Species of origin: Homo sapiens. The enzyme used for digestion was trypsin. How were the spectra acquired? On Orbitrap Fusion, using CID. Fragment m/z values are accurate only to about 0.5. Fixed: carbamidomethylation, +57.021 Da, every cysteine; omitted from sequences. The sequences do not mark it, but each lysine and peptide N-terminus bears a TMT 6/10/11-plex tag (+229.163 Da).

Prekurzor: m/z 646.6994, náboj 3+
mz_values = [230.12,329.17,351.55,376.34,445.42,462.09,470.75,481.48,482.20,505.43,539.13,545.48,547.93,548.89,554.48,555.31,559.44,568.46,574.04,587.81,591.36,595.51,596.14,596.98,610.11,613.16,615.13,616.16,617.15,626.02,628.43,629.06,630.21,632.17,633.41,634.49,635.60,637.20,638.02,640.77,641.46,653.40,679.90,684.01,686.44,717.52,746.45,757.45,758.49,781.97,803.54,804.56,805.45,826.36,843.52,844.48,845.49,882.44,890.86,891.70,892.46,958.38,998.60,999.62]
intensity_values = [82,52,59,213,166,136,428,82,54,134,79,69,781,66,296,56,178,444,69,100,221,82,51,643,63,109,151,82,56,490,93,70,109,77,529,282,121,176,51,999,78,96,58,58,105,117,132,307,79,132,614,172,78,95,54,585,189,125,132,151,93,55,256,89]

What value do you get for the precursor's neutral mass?
1937.076 Da = 3 × (m/z − 1.00728).

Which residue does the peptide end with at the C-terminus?
That is lysine (K).

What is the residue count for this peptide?
Residues: 15.

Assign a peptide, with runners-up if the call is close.
VTQGAASPGHGIQEK (secure, 99%)

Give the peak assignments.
{"b(1)": 329.17, "y(1)": 376.34, "y(2)": 505.43, "y(8)++": 547.93, "b(10)-H2O++": 559.44, "b(10)++": 568.46, "b(11)-H2O++": 587.81, "y(9)++": 591.36, "b(11)++": 596.98, "y(3)": 633.41, "y(3) 13C": 634.49, "p-H2O+++": 640.77, "b(12)++ or y(11)-H2O++": 653.40, "b(5)": 686.44, "b(13)++": 717.52, "y(4)": 746.45, "b(6)": 757.45, "b(6) 13C": 758.49, "b(14)++": 781.97, "y(5)": 803.54, "y(5) 13C": 804.56, "b(7)": 844.48, "b(7) 13C": 845.49, "b(9)": 998.60, "b(9) 13C": 999.62}

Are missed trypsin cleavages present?
There are none.

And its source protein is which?
Sp110 nuclear body protein (SP110, Q9HB58), residues 374 to 388.

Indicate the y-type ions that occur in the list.
y1, y2, y3, y4, y5, y8 and y9.